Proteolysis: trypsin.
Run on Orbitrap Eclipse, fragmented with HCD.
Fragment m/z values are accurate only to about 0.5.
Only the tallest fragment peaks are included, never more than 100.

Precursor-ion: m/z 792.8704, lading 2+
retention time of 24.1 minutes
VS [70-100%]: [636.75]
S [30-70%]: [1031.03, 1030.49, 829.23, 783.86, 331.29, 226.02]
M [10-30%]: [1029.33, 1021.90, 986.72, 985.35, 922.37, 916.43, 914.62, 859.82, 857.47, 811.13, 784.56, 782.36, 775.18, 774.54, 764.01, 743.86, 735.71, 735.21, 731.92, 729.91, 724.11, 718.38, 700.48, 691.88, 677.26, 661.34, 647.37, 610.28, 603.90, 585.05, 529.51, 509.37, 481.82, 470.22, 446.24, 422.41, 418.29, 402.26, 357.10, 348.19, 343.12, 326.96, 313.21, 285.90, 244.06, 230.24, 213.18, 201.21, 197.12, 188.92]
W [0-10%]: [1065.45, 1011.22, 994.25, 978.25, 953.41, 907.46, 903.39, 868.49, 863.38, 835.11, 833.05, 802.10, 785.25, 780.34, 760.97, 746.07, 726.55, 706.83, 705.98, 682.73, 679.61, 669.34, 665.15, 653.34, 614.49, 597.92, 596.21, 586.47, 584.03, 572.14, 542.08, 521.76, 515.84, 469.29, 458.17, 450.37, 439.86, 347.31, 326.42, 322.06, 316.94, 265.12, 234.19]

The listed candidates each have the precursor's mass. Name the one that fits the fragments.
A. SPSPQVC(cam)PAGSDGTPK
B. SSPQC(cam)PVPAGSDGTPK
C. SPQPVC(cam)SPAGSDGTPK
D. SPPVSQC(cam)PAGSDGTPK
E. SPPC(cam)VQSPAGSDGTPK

C, namely SPQPVC(cam)SPAGSDGTPK. Matches (b and y ions) = 8 for A, 7 for B, 12 for C, 8 for D and 10 for E.

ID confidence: secure
Matched peaks:
| m/z | ion |
|---|---|
| 636.75 | y13++ |
| 829.23 | y9 |
| 783.86 | prec-H2O++ |
| 226.02 | y2-H2O |
| 916.43 | y10 |
| 244.06 | y2 |
| 509.37 | b5 |
| 313.21 | b3 |
| 661.34 | y7 |
| 402.26 | y4 |
| 669.34 | b6 |
| 907.46 | b9-NH3 |
| 953.41 | a10 |